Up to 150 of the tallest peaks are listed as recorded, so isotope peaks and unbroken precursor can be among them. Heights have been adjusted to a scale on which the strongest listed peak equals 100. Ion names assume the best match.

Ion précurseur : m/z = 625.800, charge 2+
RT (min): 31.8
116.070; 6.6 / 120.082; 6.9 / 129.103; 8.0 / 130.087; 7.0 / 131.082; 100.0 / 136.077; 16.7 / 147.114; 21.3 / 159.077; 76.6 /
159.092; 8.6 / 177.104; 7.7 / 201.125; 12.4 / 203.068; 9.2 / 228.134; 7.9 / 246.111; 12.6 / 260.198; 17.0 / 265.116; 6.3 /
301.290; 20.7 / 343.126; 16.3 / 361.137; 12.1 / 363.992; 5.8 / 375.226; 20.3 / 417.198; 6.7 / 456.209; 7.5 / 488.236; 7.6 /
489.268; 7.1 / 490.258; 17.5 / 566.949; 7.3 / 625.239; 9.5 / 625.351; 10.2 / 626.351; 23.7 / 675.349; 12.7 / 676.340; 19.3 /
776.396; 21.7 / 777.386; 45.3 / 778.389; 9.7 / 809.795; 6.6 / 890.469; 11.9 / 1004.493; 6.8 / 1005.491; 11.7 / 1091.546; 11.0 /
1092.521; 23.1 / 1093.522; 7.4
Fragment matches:
y(1)-H2O: 129.103
y(1)-NH3: 130.087
a(2): 131.082
y(1): 147.114
b(2): 159.077
imm. W: 159.092
int(SD): 203.068
b(3): 246.111
y(2): 260.198
b(4)-H2O: 343.126
b(4): 361.137
y(3): 375.226
int(SDLT): 417.198
b(5)-H2O: 456.209
y(4): 490.258
y(5): 676.340
y(6): 777.386
y(6) iso1: 778.389
y(7): 890.469
y(8): 1005.491
y(9): 1092.521
y(9) iso1: 1093.522
Best candidate: SASDLTWDN[Deamidated]LK
Chance of being right: 0.99
Mods: deamidation on N9
Molecular formula: C54H83N13O21
Monoisotopic mass: 1249.5826 Da
Backbone bonds with an ion: 9 of 10
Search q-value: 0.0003
Taxon: Homo sapiens
Observed mass: 1249.585 Da
Order taken from the database: S1-A2

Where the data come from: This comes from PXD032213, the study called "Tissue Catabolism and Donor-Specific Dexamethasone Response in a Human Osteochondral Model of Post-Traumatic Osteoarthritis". Biological source: Homo sapiens. Sample details: material: explant culture medium; clinical group: normal (Collins grade 0-1); treatment: no treatment; time: pooled medium days 3-21; medium: low-glucose phenol red-free DMEM. The enzyme used for digestion was trypsin. MS/MS on Q Exactive HF-X, fragmentation by HCD.